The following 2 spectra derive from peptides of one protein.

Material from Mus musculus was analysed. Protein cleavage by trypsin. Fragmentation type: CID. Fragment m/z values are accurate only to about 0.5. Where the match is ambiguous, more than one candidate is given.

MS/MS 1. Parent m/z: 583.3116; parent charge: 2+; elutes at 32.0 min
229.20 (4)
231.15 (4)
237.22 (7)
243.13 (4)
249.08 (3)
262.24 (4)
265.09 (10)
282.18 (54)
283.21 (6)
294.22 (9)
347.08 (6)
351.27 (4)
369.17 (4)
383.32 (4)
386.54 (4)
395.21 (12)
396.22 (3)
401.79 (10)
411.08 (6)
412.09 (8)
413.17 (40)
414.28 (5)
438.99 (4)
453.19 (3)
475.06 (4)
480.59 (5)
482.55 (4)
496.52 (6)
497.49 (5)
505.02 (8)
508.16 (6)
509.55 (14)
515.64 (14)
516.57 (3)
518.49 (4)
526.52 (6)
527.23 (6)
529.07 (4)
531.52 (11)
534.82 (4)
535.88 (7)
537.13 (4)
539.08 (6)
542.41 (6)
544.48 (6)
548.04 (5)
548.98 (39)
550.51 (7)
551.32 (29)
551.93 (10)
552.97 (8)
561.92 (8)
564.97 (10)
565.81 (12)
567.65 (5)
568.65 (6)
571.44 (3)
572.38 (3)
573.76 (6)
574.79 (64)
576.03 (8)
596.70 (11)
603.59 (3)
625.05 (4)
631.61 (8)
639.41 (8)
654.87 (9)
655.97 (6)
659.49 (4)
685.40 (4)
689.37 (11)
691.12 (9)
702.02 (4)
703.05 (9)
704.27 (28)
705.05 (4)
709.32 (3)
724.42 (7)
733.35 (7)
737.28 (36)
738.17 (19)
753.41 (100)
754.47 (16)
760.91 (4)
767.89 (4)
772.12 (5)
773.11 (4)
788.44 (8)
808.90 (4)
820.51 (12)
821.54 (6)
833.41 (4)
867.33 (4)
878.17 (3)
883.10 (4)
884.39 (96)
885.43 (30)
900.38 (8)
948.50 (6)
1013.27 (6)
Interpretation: FK(+6.02)MPEM(+15.99)NIK(+6.02) - 98%
Explained peaks:
265.09	b2-NH3
282.18	b2
395.21	b3-H2O
413.17	b3
414.28	b3 iso1
527.23	y4
753.41	y6
754.47	y6 iso1
884.39	y7
885.43	y7 iso1
900.38	b7

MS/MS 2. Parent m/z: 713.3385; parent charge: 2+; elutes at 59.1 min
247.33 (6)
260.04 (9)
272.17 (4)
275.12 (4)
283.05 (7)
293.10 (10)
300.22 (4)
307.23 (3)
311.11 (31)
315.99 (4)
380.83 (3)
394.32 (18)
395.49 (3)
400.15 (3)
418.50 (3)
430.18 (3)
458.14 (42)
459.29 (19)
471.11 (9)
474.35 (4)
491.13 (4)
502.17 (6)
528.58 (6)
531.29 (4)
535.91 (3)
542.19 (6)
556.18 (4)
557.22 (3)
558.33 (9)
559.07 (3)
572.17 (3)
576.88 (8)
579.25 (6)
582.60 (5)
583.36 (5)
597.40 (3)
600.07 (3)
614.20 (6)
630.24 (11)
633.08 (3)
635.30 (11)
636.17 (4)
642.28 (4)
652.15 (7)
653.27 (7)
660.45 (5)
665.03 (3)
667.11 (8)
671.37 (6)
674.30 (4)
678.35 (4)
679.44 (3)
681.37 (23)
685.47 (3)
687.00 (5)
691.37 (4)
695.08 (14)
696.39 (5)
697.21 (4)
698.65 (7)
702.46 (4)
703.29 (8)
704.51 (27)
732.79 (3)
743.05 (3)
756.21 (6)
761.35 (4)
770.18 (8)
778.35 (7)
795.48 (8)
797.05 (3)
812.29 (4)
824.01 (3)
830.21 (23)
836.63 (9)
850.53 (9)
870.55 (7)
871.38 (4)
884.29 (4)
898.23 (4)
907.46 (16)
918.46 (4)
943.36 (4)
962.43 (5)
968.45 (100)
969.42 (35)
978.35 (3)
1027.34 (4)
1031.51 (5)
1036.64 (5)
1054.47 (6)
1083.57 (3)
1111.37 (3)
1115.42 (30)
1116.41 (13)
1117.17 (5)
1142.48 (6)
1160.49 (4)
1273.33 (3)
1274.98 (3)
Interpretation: M(+15.99)YFPDVEFDIK(+6.02) - 99%
Explained peaks:
283.05	a2
293.10	b2-H2O
311.11	b2
430.18	a3
458.14	b3
558.33	y9++
652.15	b5-H2O
704.51	precursor-H2O++
898.23	b7
968.45	y8
969.42	y8 iso1
1027.34	b8-H2O
1115.42	y9
1116.41	y9 iso1
1142.48	b9-H2O
1160.49	b9

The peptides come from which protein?
AHNAK nucleoprotein (Ahnak, E9Q616).